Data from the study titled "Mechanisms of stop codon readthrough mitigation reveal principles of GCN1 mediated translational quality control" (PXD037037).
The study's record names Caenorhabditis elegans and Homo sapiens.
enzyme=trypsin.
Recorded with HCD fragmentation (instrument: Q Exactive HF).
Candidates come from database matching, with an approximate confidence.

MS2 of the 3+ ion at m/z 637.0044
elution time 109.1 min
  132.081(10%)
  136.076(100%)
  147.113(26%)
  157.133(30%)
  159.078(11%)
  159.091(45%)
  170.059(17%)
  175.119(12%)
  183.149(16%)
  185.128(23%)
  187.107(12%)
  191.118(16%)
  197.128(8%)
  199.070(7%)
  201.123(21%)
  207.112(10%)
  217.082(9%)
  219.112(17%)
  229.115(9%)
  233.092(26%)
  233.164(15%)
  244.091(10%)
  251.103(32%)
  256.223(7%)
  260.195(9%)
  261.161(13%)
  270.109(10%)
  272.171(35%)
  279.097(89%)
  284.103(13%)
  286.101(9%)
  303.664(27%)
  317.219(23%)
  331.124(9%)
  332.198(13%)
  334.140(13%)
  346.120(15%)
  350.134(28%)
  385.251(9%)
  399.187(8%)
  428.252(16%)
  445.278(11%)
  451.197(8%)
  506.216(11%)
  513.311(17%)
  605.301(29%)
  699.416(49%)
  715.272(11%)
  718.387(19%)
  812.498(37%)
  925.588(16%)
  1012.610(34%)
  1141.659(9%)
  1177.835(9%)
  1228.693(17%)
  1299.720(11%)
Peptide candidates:
  YDAFLASESLIK[+58.0055]QIPR, probability 0.60
  YDAFIASESLIK[+58.0055]QIPR, probability 0.10
Mass alone cannot separate the I and L versions.
Neutral mass: 1907.991 Da
Fragment annotation (first sequence): immonium Y 136.076; internal-LA-CO 157.133; internal-AS 159.078; y1 175.119; internal-LA 185.128; internal-AF-CO 191.118; internal-SE-H2O 199.070; internal-SL 201.123; internal-SE 217.082; internal-AF 219.112; internal-FL-CO 233.164; a2 251.103; internal-FL 261.161; y2 272.171; b2 279.097; internal-AFL 332.198; internal-DAF 334.140; b3 350.134; y3 385.251; internal-IK[+58.0055]Q 428.252; y4 513.311; y5 699.416; y6 812.498; y7 925.588; y8 1012.610; y9 1141.659; y10 1228.693; y11 1299.720